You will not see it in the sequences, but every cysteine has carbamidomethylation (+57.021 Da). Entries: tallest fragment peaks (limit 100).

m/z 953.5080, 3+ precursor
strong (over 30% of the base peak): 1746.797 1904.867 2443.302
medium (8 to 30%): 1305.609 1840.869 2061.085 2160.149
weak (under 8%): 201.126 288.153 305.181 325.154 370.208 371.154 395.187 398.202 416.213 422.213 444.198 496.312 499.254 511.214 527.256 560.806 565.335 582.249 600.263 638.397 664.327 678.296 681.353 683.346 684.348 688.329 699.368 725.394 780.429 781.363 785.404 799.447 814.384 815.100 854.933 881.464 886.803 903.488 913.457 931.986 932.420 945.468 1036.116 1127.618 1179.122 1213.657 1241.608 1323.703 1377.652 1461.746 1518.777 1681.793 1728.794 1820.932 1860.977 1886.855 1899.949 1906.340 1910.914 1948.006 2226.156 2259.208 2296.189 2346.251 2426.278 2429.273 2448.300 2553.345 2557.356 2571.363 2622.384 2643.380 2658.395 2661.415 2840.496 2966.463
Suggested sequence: SLSQPSVVLSGTAIHNFPAVQHQELAK
Conf.: highly likely
Modifications: none; Molecular formula: C127H204N36O39; Calculated mass: 2857.5086 Da; Error: -2.3 ppm; Intensity explained: 32%; Bonds covered: 12 of 26; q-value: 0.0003; Protein match: Protein PRRC2C (Prrc2c, Q3TLH4); Position in protein: 2429-2455
Interpreted peaks: b2 at 201.13, b3 at 288.15, b4-18 at 398.20, b4 at 416.21, int(PSVVL) at 496.31, y10^2+ at 560.81, b7-18 at 681.35, b7 at 699.37, y6 at 725.39, b8-18 at 780.43, y25^3+ at 886.80, b14-17 at 1323.70, y13 at 1518.78, y17 at 1860.98, y18 at 1948.01, y19 at 2061.09, y20 at 2160.15, y21 at 2259.21, y22 at 2346.25, y23-17 at 2426.28, y23 at 2443.30, y24-18 at 2553.35, y24 at 2571.36, y25 at 2658.40

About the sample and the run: The sample is from Mus musculus. Sample details: treatment: proximity-dependent biotinylation of Lima1 interactors; extract: anti-biotin antibody enrichment of biotinylated peptides. enzyme=trypsin. The peptides were measured on timsTOF Pro. Charge deconvolution was applied to those fragments whose charge was readable.